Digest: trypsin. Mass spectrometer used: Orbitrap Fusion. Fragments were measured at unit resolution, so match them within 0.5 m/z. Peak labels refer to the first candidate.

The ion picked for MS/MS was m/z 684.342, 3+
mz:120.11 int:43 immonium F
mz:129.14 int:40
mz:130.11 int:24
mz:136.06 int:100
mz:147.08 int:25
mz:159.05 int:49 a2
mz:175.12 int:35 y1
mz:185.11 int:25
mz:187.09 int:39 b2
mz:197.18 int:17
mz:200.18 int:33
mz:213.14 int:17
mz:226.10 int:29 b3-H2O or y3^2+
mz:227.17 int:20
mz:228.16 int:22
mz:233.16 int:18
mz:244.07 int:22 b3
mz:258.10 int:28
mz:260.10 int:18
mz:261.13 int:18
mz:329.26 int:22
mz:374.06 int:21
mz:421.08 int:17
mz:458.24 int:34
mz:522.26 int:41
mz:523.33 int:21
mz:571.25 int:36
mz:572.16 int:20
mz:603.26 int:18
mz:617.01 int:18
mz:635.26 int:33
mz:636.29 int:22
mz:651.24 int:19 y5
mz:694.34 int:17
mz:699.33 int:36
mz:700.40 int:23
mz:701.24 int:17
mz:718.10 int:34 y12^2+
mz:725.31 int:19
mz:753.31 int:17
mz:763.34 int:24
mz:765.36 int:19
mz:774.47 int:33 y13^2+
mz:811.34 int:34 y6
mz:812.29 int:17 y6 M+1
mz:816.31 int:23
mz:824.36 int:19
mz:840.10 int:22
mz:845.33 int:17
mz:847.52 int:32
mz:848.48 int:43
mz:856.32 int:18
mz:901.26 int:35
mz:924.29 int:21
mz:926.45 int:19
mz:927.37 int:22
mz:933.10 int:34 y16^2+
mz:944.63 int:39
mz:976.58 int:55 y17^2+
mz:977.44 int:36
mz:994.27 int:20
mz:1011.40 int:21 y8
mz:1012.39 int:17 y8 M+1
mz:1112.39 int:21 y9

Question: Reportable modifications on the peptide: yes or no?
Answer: Yes: oxidation on M5 and carbamidomethylation on C13.

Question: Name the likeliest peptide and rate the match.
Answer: VSGLM[Oxidation]LANHTSIC[Carbamidomethyl]SLFER
Match probability: 99%
Runners-up: none close

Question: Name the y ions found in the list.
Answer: y1, y5, y6, y8, y9, y12, y13, y16 and y17.

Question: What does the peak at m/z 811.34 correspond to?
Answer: You are looking at y6 at m/z 811.34, which corresponds to the last 6 residues (CSLFER), charge 1+.